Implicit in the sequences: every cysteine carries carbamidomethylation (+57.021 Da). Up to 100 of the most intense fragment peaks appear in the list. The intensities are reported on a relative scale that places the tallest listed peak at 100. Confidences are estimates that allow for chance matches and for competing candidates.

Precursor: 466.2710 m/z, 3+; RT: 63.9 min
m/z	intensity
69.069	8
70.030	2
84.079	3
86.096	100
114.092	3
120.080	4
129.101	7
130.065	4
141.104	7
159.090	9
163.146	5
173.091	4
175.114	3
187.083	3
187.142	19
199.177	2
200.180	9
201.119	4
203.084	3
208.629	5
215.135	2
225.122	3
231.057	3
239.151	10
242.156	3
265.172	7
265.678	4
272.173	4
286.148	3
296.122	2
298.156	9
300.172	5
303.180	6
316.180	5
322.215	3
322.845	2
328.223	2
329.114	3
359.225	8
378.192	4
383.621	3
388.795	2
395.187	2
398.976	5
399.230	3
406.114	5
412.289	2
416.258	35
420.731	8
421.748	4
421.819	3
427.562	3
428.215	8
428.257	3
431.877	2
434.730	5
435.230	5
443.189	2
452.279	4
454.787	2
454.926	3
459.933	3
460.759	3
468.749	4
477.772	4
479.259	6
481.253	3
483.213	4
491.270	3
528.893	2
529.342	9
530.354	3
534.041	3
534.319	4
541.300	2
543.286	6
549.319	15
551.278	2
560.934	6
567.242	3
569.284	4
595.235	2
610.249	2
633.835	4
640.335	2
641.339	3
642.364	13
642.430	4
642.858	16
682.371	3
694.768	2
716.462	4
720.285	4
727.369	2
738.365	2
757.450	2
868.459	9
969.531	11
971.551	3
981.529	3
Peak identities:
m/z 303.180: y2
m/z 416.258: y3
m/z 529.342: y4
m/z 265.172: y4^2
m/z 642.430: y5
m/z 757.450: y6
m/z 969.531: y8
m/z 549.319: y9^2
m/z 642.364: y10^2
m/z 300.172: b2
m/z 428.257: b3
m/z 640.335: b5
m/z 378.192: b6^2
m/z 868.459: b7
m/z 434.730: b7^2
m/z 981.529: b8
m/z 491.270: b8^2
m/z 286.148: y2-NH3
m/z 399.230: y3-NH3
m/z 633.835: y10-NH3^2
m/z 272.173: a2
m/z 84.079: imm K-NH3
m/z 86.096: imm L/I
m/z 159.090: imm W
Top hit: IWKPDDLILQR (firm, 99%)
PTMs: none; Calculated mass: 1395.7874 Da; Explained intensity: 45%; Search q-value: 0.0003; Protein match: WD repeat-containing protein 61 (L484_027335, W9QJV4); Precursor neutral mass: 1395.791 Da

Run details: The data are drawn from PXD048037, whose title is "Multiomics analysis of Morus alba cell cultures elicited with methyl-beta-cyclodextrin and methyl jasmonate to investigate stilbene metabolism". Source organism: Morus alba. Conditions of this sample: material: suspension culture cells; extract: total protein, phenol extraction, tryptic digest; treatment: control (unelicited); time: 72 h. The protease used was trypsin. Tandem mass spectra were obtained on 6550 iFunnel Q-TOF LC/MS by means of CID fragmentation.